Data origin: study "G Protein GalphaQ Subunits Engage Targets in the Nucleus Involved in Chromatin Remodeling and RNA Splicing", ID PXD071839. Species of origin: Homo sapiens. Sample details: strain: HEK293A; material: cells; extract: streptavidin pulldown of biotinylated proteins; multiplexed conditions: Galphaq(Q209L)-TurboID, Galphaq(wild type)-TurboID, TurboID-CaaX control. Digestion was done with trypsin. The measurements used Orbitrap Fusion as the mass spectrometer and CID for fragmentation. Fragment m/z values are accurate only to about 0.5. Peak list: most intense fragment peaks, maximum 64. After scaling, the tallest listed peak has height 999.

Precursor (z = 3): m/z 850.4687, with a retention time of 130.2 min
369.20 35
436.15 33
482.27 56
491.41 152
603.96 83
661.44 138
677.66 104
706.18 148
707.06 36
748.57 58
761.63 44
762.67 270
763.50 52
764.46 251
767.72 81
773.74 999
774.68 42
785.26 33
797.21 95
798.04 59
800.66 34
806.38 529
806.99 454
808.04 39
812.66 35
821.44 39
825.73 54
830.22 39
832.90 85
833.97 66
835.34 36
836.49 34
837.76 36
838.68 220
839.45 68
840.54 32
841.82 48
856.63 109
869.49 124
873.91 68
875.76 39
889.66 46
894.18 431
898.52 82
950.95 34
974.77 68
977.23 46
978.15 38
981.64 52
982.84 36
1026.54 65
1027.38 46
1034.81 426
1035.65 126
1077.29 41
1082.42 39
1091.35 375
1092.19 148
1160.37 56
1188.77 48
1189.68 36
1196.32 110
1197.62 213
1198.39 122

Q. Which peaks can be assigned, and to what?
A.
| m/z | ion |
|---|---|
| 369.20 | y(3) |
| 482.27 | y(4) |
| 1026.54 | y(10) |
| 436.15 | b(1) |
| 981.64 | b(3) |
| 491.41 | b(3)^2 |
| 603.96 | b(5)^2 |
| 677.66 | b(6)^2 |
| 706.18 | b(7)^2 |
| 762.67 | b(8)^2 |
| 806.38 | b(9)^2 |
| 856.63 | b(10)^2 |
| 977.23 | b(13)^2 |
| 1034.81 | b(14)^2 |
| 1091.35 | b(15)^2 |
| 773.74 | b(16)^3 |
| 1188.77 | b(5)-H2O |
| 797.21 | b(9)-H2O^2 |
| 832.90 | y(16)-NH3^2 or y(16)-H2O^2 |
| 982.84 | b(3) 13C |
| 1027.38 | y(10) 13C |

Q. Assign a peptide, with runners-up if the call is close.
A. (+304.21)-MK(+304.21)LPQFGISTPGSDLHVN
Assignment confidence: 0.99

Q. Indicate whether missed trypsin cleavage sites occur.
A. Uncut after K2; total 1.

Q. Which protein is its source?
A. Neuroblast differentiation-associated protein AHNAK (AHNAK, Q09666), residues 5406 to 5423.

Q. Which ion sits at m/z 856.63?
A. The peak at m/z 856.63 is assigned to b(10)^2, which represents the first 10 residues (MKLPQFGIST), charge 2+.

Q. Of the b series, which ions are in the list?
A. b1, b3, b5, b6, b7, b8, b9, b10, b13, b14, b15 and b16.